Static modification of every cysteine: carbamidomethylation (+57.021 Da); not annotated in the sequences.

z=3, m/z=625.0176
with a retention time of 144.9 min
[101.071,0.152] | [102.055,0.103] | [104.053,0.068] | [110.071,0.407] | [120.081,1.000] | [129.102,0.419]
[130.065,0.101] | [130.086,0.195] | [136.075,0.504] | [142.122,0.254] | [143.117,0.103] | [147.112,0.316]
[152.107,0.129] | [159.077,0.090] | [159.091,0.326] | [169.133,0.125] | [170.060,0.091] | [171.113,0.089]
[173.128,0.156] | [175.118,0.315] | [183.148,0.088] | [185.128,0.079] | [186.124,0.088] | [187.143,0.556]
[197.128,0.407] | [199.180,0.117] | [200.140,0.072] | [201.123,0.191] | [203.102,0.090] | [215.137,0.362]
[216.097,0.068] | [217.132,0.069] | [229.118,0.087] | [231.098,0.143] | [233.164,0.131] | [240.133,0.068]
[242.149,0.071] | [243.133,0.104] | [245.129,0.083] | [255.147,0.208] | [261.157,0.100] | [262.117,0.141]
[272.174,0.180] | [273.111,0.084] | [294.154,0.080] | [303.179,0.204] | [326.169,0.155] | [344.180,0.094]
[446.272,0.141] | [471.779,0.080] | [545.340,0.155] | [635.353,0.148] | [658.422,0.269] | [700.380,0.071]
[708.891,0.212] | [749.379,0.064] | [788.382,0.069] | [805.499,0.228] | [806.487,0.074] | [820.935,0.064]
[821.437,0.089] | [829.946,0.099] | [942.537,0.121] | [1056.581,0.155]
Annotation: 175.12 (y1 +R), 446.27 (y4 +SLA), 545.34 (y5 +V), 658.42 (y6 +I), 805.50 (y7 +F), 942.54 (y8 +H), 471.78 (y8^2+), 1056.58 (y9 +N), 635.35 (y11^2+ +NV), 708.89 (y12^2+ +F), 829.95 (y14^2+ +EL), 215.14 (b2 +LT), 344.18 (b3 +E), 820.94 (y14-H2O^2+), 821.44 (y14-NH3^2+), 197.13 (b2-H2O), 326.17 (b3-H2O), 749.38 (b13-NH3^2+), 187.14 (a2), 173.13 (int. SL-CO), 185.13 (int. LA), 201.12 (int. SL), 203.10 (int. TE-CO), 231.10 (int. TE), 233.16 (int. LF-CO), 243.13 (int. EL), 261.16 (int. LF), 262.12 (int. FN), 102.06 (E immonium), 110.07 (H immonium), 120.08 (F immonium)
Matches:
1. LTELFNVNHFIVSLAR, probability 99%
Mods: none
Intensity explained: 57%

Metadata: The digest was prepared with trypsin. The peptide ions were fragmented by HCD; the mass spectrometer was Q Exactive.